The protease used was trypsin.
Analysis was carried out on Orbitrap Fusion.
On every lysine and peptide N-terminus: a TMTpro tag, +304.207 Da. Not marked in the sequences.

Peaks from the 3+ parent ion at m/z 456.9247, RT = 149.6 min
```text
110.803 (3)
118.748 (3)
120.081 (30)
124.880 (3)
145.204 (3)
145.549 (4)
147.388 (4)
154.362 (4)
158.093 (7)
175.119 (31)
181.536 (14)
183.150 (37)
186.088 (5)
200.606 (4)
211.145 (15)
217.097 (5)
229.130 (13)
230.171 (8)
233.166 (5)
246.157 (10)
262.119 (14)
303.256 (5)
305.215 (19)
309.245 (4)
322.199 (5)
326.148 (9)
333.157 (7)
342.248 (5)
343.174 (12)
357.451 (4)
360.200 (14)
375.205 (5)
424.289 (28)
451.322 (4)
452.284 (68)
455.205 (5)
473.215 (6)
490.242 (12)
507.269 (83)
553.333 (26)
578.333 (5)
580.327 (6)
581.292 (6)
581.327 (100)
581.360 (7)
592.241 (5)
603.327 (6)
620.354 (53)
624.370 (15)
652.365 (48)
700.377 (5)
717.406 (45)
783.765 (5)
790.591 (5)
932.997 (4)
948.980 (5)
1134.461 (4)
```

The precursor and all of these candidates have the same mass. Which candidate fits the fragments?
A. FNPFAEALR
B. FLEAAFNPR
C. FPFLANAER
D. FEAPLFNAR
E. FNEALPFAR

Option D: FEAPLFNAR.

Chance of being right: 99%
Labelled peaks: 120.081 Imm-F, 158.093 y1-NH3+, 175.119 y1+, 183.150 int PL-CO, 186.088 int NA, 211.145 int PL, 229.130 y2-NH3+, 246.157 y2+, 262.119 int FN, 305.215 whole tag, 333.157 int FNA, 343.174 y3-NH3+, 360.200 y3+, 375.205 int LFN, 424.289 a1+, 452.284 b1+, 490.242 y4-NH3+, 507.269 y4+, 553.333 a2+, 581.327 b2+, 603.327 y5-NH3+, 620.354 y5+, 624.370 a3+, 652.365 b3+, 700.377 y6-NH3+, 717.406 y6+